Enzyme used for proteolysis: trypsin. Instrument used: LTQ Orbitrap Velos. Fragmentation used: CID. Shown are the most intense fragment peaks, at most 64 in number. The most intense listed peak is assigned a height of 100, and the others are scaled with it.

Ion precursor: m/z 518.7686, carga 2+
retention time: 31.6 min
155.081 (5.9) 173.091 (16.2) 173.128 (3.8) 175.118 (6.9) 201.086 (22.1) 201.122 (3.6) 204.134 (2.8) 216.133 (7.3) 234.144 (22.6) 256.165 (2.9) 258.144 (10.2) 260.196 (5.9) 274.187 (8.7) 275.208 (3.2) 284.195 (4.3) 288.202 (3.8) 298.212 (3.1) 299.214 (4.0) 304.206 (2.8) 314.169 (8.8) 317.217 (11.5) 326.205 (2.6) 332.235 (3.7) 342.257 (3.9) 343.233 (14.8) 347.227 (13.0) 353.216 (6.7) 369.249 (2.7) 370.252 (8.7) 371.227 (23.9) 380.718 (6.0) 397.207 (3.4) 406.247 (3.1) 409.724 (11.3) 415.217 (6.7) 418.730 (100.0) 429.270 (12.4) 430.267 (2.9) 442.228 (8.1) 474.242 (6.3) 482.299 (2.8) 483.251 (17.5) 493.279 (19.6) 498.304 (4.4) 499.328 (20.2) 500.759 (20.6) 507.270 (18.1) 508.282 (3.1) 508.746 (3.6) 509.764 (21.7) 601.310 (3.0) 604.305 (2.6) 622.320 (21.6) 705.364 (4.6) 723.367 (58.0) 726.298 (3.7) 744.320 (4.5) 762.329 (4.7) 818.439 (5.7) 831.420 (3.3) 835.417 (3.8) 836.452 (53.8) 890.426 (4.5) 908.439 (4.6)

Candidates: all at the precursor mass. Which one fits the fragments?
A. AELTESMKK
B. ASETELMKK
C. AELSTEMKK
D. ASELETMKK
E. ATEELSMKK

Option A.

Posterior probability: 99%
Assignments:
173.091,a_2
201.086,b_2
275.208,y_2
314.169,b_3
397.207,b_4-H2O
406.247,y_3
409.724,y_7-H2O++
415.217,b_4
418.730,y_7++
474.242,y_8-H2O++
483.251,y_8++
493.279,y_4
509.764,prec-H2O++
604.305,y_5-H2O
622.320,y_5
705.364,y_6-H2O
723.367,y_6
744.320,b_7-H2O
762.329,b_7
818.439,y_7-H2O
836.452,y_7
890.426,b_8